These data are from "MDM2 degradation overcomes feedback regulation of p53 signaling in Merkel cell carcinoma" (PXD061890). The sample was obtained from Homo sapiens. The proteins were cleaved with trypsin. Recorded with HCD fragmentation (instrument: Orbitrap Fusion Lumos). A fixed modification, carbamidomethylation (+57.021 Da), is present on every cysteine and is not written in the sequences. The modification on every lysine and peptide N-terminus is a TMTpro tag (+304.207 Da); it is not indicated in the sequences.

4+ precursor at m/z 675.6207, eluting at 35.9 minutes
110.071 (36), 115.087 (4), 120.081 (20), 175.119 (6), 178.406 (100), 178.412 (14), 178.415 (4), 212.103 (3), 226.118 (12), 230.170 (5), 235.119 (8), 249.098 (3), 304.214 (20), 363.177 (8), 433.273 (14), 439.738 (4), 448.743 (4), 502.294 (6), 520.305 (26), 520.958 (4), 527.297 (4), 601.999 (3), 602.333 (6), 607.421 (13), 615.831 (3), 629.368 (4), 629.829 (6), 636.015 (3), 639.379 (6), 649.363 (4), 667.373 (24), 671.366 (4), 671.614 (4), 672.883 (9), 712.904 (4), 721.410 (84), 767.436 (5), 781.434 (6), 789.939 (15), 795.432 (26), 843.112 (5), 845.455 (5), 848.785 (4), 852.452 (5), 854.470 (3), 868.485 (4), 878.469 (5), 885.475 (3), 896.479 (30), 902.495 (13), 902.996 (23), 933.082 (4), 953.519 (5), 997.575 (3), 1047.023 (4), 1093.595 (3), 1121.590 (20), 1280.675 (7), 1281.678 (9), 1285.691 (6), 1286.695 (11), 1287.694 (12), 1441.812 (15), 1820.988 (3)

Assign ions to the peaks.
175.119 = y1; 607.421 = y2; 304.214 = y2²⁺; 997.575 = y5; 629.368 = y7²⁺; 672.883 = y8²⁺; 1441.812 = y9; 721.410 = y9²⁺; 789.939 = y10²⁺; 902.495 = y12²⁺; 601.999 = y12³⁺; 433.273 = b1; 520.305 = b2; 667.373 = b3; 795.432 = b4; 896.479 = b5; 1121.590 = b7; 629.829 = b8²⁺; 1047.023 = b15²⁺; 845.455 = y11-NH3²⁺; 502.294 = b2-H2O; 649.363 = b3-H2O; 878.469 = b5-H2O; 639.379 = a3; 767.436 = a4; 868.485 = a5; 1093.595 = a7; 671.366 = parent-NH3⁴⁺; 226.118 = internal PQ; 235.119 = internal HP; 363.177 = internal PQH; 110.071 = immonium H; 120.081 = immonium F; 602.333 = y12³⁺ iso1; 671.614 = parent-NH3⁴⁺ iso1; 902.996 = y12²⁺ iso1

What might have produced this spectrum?
QSFQTPQHPSFLFQDKR (confidence 99%)

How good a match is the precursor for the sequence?
The calculated m/z is 675.6192, so the error is +2.2 ppm.

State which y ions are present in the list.
y1, y2, y5, y7, y8, y9, y10 and y12.

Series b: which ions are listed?
b1, b2, b3, b4, b5, b7, b8 and b15.

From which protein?
Galectin-3-binding protein (LGALS3BP, Q08380), residues 459 to 475.